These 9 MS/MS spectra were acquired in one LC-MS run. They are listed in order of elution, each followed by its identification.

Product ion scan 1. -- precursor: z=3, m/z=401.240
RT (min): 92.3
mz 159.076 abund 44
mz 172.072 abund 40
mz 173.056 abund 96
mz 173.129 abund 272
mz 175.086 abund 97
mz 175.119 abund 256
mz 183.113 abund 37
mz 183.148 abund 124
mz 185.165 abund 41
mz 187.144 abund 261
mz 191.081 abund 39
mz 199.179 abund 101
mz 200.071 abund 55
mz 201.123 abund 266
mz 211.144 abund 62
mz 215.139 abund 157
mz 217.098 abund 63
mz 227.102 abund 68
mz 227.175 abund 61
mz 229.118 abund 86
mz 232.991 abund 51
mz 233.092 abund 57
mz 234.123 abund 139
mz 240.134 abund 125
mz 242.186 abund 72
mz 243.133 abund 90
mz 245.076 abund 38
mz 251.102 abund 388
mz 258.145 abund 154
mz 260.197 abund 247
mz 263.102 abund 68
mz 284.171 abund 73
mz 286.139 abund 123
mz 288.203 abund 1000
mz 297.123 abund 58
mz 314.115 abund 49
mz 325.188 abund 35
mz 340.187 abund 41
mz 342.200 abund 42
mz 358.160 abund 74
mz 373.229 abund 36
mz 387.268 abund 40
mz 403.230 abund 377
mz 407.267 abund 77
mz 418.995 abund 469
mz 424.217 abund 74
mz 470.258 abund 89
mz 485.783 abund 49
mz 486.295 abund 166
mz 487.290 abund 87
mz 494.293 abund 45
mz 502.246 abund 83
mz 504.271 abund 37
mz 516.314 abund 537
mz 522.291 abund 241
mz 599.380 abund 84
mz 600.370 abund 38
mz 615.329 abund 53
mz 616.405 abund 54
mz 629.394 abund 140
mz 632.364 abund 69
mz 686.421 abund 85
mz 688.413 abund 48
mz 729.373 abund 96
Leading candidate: TIELLKDELK (0.90)
Peak labels:
187.144: a2
215.139: b2
242.186: y2-H2O
260.197: y2
373.229: y6^2
485.783: y8-NH3^2
494.293: y8^2
504.271: y4
615.329: y5-NH3
632.364: y5

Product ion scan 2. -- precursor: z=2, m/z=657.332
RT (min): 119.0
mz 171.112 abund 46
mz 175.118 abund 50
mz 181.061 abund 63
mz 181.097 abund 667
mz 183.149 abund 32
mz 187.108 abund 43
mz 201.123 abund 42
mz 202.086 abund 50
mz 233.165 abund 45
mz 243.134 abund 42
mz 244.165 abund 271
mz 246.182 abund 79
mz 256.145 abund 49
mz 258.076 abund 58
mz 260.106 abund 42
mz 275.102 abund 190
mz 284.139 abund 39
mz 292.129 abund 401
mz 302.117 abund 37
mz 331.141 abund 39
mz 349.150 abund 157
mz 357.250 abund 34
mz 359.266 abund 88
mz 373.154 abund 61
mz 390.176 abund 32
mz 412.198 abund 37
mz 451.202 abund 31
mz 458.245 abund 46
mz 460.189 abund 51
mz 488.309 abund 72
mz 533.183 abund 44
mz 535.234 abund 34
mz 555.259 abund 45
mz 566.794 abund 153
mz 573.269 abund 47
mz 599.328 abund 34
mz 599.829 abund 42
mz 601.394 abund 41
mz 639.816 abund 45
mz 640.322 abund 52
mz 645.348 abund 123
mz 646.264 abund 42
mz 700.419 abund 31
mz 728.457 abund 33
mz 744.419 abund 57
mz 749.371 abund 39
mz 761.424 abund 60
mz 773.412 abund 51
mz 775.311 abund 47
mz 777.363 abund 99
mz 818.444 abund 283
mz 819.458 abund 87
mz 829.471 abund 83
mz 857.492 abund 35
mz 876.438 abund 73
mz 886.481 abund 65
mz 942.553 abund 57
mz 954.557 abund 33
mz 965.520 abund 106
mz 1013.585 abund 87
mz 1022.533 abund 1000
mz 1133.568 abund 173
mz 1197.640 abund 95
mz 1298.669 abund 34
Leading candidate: YQGFGC[Carbamidomethyl]LELVK (0.99)
Peak labels:
243.134: LE internal
246.182: y2
275.102: b2-NH3
292.129: b2
331.141: b3-H2O
349.150: b3
359.266: y3
390.176: QGFG internal
460.189: GC[Carbamidomethyl]LE internal
488.309: y4
535.234: b5-H2O
566.794: y10-H2O^2
601.394: y5
761.424: y6
818.444: y7
965.520: y8
1022.533: y9
1133.568: y10-NH3

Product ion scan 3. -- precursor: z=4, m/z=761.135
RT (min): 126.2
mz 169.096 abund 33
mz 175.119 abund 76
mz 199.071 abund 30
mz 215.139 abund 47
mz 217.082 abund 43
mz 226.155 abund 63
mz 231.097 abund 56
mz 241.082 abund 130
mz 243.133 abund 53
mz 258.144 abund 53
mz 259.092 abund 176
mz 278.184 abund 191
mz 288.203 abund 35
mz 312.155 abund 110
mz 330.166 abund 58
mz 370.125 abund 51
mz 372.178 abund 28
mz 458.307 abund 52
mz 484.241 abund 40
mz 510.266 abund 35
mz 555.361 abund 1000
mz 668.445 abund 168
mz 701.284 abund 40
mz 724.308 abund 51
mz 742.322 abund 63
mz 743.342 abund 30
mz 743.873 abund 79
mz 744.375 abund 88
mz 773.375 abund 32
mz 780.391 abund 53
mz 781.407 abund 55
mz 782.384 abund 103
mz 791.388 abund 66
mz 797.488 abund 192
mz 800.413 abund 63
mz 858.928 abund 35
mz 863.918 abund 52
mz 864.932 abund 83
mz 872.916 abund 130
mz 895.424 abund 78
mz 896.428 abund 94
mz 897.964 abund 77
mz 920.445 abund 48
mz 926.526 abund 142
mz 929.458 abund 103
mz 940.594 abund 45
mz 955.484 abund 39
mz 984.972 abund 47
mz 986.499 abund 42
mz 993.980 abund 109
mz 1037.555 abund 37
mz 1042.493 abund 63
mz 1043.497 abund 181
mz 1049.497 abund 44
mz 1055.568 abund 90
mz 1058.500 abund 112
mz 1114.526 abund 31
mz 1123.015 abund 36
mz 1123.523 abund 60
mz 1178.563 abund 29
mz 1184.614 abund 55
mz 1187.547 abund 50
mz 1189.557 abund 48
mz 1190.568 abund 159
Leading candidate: EEPKEEPKPLSDTTYLEEEEIPAVIR (0.99)
Peak labels:
169.096: PA internal
175.119: y1
199.071: DT-H2O internal
215.139: LE-CO internal
217.082: DT internal
226.155: PK internal
231.097: a2
241.082: b2-H2O
243.133: LE internal
258.144: KE internal
259.092: b2
278.184: y5^2
288.203: y2
372.178: LEE internal
458.307: y4
484.241: b4
555.361: y5
668.445: y6
724.308: b6-H2O
742.322: b6
781.407: y13^2
782.384: b14-H2O^2
791.388: b14^2
797.488: y7
863.918: b15-H2O^2
872.916: b15^2
920.445: b16-H2O^2
926.526: y8
929.458: b16^2
984.972: b17-H2O^2
993.980: b17^2
1037.555: y9-H2O
1049.497: b18-H2O^2
1055.568: y9
1058.500: b18^2
1123.015: b19^2
1123.523: b19^2 iso1
1184.614: y10
1187.547: b20^2

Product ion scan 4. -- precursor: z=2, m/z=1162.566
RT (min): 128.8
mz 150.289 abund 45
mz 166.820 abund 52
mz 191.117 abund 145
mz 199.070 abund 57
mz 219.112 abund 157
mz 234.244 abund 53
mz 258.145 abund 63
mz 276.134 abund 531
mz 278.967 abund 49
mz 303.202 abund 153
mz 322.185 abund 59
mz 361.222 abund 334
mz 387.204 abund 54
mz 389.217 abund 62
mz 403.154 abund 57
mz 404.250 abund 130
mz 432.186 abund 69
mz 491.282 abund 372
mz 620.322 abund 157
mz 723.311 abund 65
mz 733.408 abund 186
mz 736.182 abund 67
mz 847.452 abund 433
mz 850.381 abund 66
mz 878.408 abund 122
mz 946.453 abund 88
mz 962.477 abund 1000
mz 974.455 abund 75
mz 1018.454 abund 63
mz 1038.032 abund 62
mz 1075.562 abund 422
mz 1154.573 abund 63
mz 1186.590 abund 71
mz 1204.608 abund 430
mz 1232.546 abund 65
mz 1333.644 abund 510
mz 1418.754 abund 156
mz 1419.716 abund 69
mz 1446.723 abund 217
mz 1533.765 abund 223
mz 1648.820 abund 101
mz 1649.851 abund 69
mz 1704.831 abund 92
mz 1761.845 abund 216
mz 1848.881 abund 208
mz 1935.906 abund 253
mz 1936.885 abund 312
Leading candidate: AFGISSGGNSLEELDNLESTGVK (0.99)
Peak labels:
191.117: a2
219.112: b2
258.145: GIS internal
276.134: b3
303.202: y3
361.222: a4
389.217: b4
404.250: y4
491.282: y5
620.322: y6
733.408: y7
847.452: y8
962.477: y9
974.455: b11-NH3
1075.562: y10
1186.590: y11-H2O
1204.608: y11
1232.546: b13-NH3
1333.644: y12
1446.723: y13
1533.765: y14
1761.845: y17
1848.881: y18
1935.906: y19

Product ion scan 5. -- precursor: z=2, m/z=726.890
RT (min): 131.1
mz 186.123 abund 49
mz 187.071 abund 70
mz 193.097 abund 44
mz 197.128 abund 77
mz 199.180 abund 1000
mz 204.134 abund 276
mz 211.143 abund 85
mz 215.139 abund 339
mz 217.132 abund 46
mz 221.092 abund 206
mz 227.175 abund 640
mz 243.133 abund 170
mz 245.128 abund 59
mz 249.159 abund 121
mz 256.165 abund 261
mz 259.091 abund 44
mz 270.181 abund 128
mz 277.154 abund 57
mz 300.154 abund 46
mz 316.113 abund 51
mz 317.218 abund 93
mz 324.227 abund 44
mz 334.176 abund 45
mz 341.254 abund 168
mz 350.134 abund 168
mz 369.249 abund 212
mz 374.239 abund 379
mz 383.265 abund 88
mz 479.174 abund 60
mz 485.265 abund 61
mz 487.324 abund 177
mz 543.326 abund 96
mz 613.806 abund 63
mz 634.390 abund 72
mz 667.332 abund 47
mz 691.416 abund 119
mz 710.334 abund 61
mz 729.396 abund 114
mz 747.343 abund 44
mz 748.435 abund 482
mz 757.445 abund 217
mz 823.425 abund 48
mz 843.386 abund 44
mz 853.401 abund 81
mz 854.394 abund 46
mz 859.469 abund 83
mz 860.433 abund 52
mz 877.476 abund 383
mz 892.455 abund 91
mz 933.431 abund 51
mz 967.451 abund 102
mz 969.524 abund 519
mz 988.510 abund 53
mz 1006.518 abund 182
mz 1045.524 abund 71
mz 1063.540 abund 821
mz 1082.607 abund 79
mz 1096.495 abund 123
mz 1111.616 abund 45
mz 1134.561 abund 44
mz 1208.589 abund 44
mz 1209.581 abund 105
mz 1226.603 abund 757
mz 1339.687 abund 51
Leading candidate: LLYGEEGGFLGLGK (0.99)
Peak labels:
186.123: y2-H2O
187.071: GE internal
193.097: YG-CO internal
199.180: a2
204.134: y2
221.092: YG internal
227.175: b2
249.159: LY-CO internal
259.091: EE internal
277.154: LY internal
316.113: GEE internal
317.218: y3
334.176: LYG internal
350.134: YGE internal
374.239: y4
479.174: YGEE internal
487.324: y5
613.806: y12^2
634.390: y6
691.416: y7
748.435: y8
859.469: y9-H2O
877.476: y9
988.510: y10-H2O
1006.518: y10
1045.524: y11-H2O
1063.540: y11
1208.589: y12-H2O
1209.581: y12-NH3
1226.603: y12
1339.687: y13

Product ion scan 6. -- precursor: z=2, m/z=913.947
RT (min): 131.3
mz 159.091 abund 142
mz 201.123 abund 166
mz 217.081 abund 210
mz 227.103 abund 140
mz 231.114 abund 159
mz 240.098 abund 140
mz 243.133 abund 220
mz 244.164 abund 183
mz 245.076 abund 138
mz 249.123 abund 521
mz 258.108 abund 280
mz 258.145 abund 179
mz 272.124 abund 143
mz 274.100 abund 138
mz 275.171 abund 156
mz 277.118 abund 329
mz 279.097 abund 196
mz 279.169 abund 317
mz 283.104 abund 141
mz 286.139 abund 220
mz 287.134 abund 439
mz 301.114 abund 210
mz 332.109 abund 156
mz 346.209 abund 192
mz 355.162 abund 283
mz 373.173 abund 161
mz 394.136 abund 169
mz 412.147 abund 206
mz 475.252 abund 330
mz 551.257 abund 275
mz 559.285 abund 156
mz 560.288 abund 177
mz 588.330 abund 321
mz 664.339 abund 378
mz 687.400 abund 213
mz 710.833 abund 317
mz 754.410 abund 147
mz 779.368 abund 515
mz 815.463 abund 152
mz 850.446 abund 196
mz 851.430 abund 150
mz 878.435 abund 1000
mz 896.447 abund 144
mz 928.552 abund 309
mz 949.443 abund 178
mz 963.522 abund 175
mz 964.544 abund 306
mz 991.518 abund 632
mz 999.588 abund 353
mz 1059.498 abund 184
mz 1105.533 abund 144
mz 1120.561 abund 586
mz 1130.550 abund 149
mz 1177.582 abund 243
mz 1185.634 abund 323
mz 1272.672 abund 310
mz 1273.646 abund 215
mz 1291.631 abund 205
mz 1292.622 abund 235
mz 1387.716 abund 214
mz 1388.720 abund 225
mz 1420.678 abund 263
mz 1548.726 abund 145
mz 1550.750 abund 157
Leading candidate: EFYDSGEALQVLEAQK (0.99)
Peak labels:
240.098: GEA-H2O internal
249.123: a2
258.108: GEA internal
258.145: y2-NH3
275.171: y2
277.118: b2
346.209: y3
475.252: y4
588.330: y5
687.400: y6
815.463: y7
928.552: y8
999.588: y9
1185.634: y11
1272.672: y12
1387.716: y13
1388.720: y13 iso1
1550.750: y14

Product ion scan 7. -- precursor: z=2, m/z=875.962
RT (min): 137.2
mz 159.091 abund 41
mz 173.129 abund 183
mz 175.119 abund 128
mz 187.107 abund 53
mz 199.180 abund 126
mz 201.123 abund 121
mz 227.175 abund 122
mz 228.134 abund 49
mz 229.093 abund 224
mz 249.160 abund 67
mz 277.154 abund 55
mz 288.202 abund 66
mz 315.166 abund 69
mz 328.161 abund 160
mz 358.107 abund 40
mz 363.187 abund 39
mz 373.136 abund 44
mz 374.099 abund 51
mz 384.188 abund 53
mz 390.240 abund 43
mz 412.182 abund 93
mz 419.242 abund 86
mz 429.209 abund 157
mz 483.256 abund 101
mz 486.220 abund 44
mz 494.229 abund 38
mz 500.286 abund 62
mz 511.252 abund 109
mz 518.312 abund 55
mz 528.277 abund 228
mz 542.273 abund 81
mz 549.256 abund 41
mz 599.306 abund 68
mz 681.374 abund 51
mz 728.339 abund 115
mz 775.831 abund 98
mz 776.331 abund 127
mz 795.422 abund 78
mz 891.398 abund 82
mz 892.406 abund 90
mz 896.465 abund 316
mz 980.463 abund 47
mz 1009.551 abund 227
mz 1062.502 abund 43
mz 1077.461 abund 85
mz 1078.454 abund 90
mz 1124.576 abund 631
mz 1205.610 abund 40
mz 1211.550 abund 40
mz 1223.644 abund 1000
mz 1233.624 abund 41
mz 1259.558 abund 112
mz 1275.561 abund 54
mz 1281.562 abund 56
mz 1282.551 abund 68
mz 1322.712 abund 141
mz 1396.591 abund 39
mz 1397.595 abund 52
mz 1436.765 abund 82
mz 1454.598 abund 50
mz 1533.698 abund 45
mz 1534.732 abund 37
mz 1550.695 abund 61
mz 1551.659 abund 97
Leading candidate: SINNVVDITNYVMLR (0.99)
Peak labels:
173.129: a2
175.119: y1
201.123: b2
228.134: IN internal
229.093: NN internal
288.202: y2
315.166: b3
328.161: NNV internal
412.182: b4-NH3
419.242: y3
429.209: b4
500.286: a5
511.252: b5-NH3
518.312: y4
528.277: b5
681.374: y5
795.422: y6
896.465: y7
1009.551: y8
1124.576: y9
1223.644: y10
1322.712: y11
1436.765: y12

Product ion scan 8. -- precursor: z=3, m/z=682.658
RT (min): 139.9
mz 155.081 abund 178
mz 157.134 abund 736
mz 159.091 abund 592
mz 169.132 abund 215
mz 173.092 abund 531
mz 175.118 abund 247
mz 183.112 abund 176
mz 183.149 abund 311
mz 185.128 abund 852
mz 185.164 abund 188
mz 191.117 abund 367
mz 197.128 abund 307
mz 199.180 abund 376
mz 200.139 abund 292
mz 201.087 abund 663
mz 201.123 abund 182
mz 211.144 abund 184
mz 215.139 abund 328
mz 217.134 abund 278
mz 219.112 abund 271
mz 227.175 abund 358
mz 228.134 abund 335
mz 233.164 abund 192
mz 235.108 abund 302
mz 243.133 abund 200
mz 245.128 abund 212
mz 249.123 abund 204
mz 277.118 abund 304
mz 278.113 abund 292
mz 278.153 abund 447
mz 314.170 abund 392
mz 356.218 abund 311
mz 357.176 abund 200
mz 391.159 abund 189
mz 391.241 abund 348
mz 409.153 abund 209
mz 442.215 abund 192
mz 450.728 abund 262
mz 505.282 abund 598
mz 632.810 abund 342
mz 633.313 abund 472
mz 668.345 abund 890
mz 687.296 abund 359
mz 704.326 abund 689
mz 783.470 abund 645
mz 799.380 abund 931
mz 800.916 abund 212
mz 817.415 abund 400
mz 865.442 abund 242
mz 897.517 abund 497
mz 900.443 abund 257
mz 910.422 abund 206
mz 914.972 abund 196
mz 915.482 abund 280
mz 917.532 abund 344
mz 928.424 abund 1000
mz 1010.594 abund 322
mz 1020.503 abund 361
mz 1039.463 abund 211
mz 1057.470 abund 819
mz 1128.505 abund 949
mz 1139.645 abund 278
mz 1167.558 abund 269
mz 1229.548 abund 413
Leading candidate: IAEFENLTAEEMYNLMK (0.99)
Peak labels:
155.081: TA-H2O internal
157.134: a2
173.092: TA internal
185.128: b2
197.128: LT-H2O internal
200.139: NL-CO internal
201.087: AE internal
215.139: LT internal
228.134: NL internal
249.123: EF-CO internal
277.118: EF internal
278.113: YN internal
278.153: y2
314.170: b3
357.176: ENL internal
391.159: FEN internal
391.241: y3
409.153: MYN internal
505.282: y4
668.345: y5
687.296: b6-NH3
704.326: b6
799.380: y6
817.415: b7
900.443: b8-H2O
910.422: y7-H2O
928.424: y7
1039.463: y8-H2O
1057.470: y8
1128.505: y9
1229.548: y10

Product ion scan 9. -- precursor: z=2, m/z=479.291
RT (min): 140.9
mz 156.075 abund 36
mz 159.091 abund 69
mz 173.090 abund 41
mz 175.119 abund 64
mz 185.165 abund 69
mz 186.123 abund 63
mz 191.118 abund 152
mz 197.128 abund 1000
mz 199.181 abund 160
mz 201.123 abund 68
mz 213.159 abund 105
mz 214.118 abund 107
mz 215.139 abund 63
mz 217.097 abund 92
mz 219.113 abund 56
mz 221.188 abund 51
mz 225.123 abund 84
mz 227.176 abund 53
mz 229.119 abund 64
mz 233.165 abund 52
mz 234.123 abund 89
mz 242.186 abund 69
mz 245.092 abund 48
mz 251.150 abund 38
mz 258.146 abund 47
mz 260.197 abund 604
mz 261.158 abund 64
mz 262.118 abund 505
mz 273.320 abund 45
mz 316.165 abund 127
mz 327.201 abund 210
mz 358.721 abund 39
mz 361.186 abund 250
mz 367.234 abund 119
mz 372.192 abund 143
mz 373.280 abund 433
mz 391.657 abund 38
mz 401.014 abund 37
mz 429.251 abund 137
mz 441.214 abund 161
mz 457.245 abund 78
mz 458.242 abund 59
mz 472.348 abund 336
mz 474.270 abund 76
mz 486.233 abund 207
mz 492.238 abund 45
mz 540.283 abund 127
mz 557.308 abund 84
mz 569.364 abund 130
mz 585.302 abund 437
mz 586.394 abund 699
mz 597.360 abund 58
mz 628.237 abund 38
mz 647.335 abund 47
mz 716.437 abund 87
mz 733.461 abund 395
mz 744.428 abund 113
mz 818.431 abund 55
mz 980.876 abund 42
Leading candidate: [Gln->pyro-Glu]-QIFNVLIK (0.99)
Peak labels:
185.165: VL-CO internal
186.123: NV-CO internal
197.128: a2
199.181: LI-CO internal
213.159: VL internal
214.118: NV internal
225.123: b2
227.176: LI internal
233.165: IF-CO internal
234.123: FN-CO internal
242.186: y2-H2O
260.197: y2
261.158: IF internal
262.118: FN internal
327.201: NVL internal
358.721: y6-NH3^2
361.186: FNV internal
367.234: y6^2
372.192: b3
373.280: y3
458.242: a4
472.348: y4
474.270: IFNV internal
486.233: b4
557.308: a5
569.364: y5-NH3
585.302: b5
586.394: y5
716.437: y6-NH3
733.461: y6

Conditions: Taxon: Aquifex aeolicus. Shotgun proteomic profiling of the chemolithoautotrophic hyperthermophile Aquifex aeolicus grown on hydrogen, thiosulfate and CO2, to check which carbon fixation enzymes (reverse TCA cycle, putative Wood-Ljungdahl-like pathway) are produced. These two runs are duplicate total-protein extracts prepared with the S-Trap method; there is no experimental contrast. Sample conditions: strain: VF5; material: cells; medium: SME mineral medium with thiosulfate under H2/CO2; time: late exponential phase; extract: total protein extract (5% SDS), S-Trap digestion. Digestion: trypsin. Data were collected with HCD fragmentation on Q Exactive.